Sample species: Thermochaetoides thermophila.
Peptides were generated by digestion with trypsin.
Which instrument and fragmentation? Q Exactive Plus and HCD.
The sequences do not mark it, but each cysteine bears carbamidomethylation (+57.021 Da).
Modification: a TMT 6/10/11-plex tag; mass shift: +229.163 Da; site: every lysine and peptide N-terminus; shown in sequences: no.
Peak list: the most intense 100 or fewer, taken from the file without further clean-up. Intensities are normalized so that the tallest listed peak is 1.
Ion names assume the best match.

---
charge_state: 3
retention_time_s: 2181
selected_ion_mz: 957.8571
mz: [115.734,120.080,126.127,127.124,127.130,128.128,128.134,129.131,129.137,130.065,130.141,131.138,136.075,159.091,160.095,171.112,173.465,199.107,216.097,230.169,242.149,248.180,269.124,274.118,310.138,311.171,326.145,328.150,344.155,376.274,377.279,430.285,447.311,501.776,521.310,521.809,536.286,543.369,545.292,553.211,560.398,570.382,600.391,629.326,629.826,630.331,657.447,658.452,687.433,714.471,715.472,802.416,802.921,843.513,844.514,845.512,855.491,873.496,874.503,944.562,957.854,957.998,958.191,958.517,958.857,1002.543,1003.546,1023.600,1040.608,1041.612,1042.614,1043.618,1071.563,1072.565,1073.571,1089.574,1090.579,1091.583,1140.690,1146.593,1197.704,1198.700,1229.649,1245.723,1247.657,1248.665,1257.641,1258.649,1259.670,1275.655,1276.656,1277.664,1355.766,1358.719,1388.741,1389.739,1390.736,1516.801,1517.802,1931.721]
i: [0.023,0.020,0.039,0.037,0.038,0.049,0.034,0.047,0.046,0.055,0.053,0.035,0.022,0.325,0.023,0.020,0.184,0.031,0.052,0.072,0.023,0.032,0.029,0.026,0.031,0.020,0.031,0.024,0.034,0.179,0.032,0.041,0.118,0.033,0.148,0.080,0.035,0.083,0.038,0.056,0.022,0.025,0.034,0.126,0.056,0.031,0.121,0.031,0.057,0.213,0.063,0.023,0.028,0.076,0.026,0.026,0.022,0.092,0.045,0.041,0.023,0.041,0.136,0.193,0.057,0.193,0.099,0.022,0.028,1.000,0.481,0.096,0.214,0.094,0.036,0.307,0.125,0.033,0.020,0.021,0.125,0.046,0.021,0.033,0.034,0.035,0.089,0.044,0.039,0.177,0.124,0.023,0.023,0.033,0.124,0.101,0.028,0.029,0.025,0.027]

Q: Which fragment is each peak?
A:
ion	m/z
reporter	126.127
reporter	127.124
reporter	127.130
reporter	128.128
reporter	128.134
reporter	129.131
reporter	129.137
reporter	130.141
reporter	131.138
immonium W	159.091
immonium W 13C	160.095
internal IG	171.112
internal PT	199.107
internal QS	216.097
whole tag	230.169
internal IQ	242.149
internal SW	274.118
internal PTE-H2O	310.138
internal PTE	328.150
internal QSAG	344.155
y1+	376.274
y1+ 13C	377.279
b2+	430.285
y2+	447.311
y8++	521.310
y8++ 13C	521.809
b3+	543.369
y3+	560.398
b4+	600.391
y4+	657.447
y4+ 13C	658.452
y5+	714.471
y5+ 13C	715.472
y6+	843.513
y6+ 13C	844.514
a6+	845.512
b6-H2O+	855.491
b6+	873.496
b6+ 13C	874.503
y7+	944.562
precursor+++	957.854
b7+	1002.543
b7+ 13C	1003.546
y8-H2O+	1023.600
y8+	1041.612
y8+ 13C	1042.614
y8+ 13C2	1043.618
b8-H2O+	1071.563
b8-H2O+ 13C	1072.565
b8-H2O+ 13C2	1073.571
b8+	1089.574
b8+ 13C	1090.579
b8+ 13C2	1091.583
y9+	1140.690
y10+	1197.704
y10+ 13C	1198.700
a9+	1247.657
a9+ 13C	1248.665
b9-H2O+	1257.641
b9-H2O+ 13C	1258.649
b9+	1275.655
b9+ 13C	1276.656
b9+ 13C2	1277.664
y12+	1355.766
b10+	1388.741
b10+ 13C	1389.739
b10+ 13C2	1390.736
b11+	1516.801
b11+ 13C	1517.802

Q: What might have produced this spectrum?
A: SLIGSWESWIQSAGVPTEGPLAK
Confidence: very strong

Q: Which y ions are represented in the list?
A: y1, y2, y3, y4, y5, y6, y7, y8, y9, y10 and y12.

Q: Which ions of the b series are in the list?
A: b2, b3, b4, b6, b7, b8, b9, b10 and b11.

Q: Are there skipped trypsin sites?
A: No.